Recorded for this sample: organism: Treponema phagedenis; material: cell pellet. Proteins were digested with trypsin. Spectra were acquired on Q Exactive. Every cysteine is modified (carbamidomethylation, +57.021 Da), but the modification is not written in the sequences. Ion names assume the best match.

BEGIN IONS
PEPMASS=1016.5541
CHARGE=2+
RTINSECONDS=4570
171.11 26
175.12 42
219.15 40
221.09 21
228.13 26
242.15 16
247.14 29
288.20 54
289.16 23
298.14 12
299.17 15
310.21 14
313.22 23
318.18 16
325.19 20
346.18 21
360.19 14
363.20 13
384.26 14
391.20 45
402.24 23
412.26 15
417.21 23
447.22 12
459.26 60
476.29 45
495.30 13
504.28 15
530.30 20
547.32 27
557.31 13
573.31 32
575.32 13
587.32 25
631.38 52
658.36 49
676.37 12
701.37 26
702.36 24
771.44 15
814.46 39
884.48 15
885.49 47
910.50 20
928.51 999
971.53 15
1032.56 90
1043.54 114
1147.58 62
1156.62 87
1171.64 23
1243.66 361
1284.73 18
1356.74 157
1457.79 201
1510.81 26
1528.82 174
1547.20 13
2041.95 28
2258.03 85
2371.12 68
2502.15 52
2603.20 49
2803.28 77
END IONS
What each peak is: 175.12 -> y1 +R, 288.20 -> y2 +L, 631.38 -> y5 +TIE, 928.51 -> y8 +PAE, 1043.54 -> y9 +D, 1156.62 -> y10 +L, 1243.66 -> y11 +S, 1356.74 -> y12 +I, 1457.79 -> y13 +T, 1528.82 -> y14 +A, 221.09 -> b2 +YG, 391.20 -> b4 +LG, 504.28 -> b5 +L, 575.32 -> b6 +A, 676.37 -> b7 +T, 910.50 -> y8-H2O, 1510.81 -> y14-H2O, 557.31 -> b6-H2O, 658.36 -> b7-H2O, 771.44 -> b8-H2O, 363.20 -> a4, 476.29 -> a5, 547.32 -> a6, 171.11 -> int(GL), 228.13 -> int(GLG), 242.15 -> int(GLA), 298.14 -> int(PAE)
Proposed sequence: YGLGLATISLDPAETIELR
Match probability: 99%
Precursor mass error: +2.4 ppm; Explained intensity: 69%; Bonds covered: 12 of 18; Protein: Uncharacterized protein (FUT82_15435, A0A0B7GUU1); Position in protein: 637-655; Precursor neutral mass: 2031.094 Da